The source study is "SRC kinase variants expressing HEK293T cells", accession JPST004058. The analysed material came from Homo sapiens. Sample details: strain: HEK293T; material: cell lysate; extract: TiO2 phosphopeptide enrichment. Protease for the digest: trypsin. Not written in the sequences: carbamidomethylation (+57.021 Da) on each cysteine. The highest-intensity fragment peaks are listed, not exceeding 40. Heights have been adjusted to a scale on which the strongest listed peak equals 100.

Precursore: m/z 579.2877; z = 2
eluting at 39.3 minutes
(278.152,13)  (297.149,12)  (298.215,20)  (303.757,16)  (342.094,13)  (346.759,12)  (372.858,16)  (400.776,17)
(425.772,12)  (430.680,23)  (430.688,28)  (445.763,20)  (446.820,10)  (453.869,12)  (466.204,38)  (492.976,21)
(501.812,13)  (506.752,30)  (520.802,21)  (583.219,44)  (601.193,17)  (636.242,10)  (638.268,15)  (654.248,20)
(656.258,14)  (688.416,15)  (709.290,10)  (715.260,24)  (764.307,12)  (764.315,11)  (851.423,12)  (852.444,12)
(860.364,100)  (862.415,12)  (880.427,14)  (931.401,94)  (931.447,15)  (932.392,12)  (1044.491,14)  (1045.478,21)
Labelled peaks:
278.152: y2
860.364: y6
430.688: y6^2
931.401: y7
466.204: y7^2
1044.491: y8
298.215: b3
880.427: b7
862.415: b7-H2O
583.219: PY(+79.97)LE internal
Putative peptide: ILAPY(+79.97)LEMK (confidence 0.98)
PTMs: phosphorylation on Y5 | Elemental formula: C51H85N10O16PS | Bond coverage: 4 of 8 | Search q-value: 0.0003 | Source protein: THO complex subunit 1 (THOC1, Q96FV9) | Residues: 587-595 | Protein's organism: Homo sapiens | Precursor neutral mass: 1156.561 Da | Stretches of unproven order: P4-E7, M8-K9